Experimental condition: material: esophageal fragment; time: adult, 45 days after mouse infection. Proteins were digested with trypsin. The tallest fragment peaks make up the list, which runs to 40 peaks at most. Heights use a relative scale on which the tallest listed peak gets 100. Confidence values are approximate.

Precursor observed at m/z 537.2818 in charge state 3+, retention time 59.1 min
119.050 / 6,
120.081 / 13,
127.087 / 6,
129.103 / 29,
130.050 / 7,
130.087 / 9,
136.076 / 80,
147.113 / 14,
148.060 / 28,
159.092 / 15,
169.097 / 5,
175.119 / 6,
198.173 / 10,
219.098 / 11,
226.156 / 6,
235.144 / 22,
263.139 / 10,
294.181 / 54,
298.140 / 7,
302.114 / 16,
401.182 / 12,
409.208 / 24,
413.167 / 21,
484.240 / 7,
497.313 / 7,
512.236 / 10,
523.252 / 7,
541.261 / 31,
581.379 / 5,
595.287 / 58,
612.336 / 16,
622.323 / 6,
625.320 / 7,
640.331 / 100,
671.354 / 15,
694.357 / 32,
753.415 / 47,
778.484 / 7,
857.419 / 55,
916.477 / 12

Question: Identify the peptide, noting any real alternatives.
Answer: KPAEDVIYVWDFK
Assignment confidence: 99%

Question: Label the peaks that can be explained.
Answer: Imm-F (120.081), y(1)-H2O (129.103), y(1)-NH3 (130.087), Imm-Y (136.076), y(1) (147.113), Imm-W (159.092), int PA (169.097), b(2) (226.156), int YV-CO (235.144), int YV (263.139), y(2) (294.181), int PAE (298.140), int WD (302.114), int VWD (401.182), y(3) (409.208), int PAED (413.167), int PAEDV (512.236), b(5)-H2O (523.252), b(5) (541.261), y(4) (595.287), a(6) (612.336), b(6)-H2O (622.323), int PAEDVI (625.320), b(6) (640.331), y(5) (694.357), b(7) (753.415), y(6) (857.419), b(8) (916.477)

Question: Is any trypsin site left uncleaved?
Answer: No site was missed.

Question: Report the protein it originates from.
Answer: Basement membrane-specific heparan sulfate proteoglycan core protein (A0A5K4F322), residues 4753 to 4765; it is shared, with other genes numbering 1.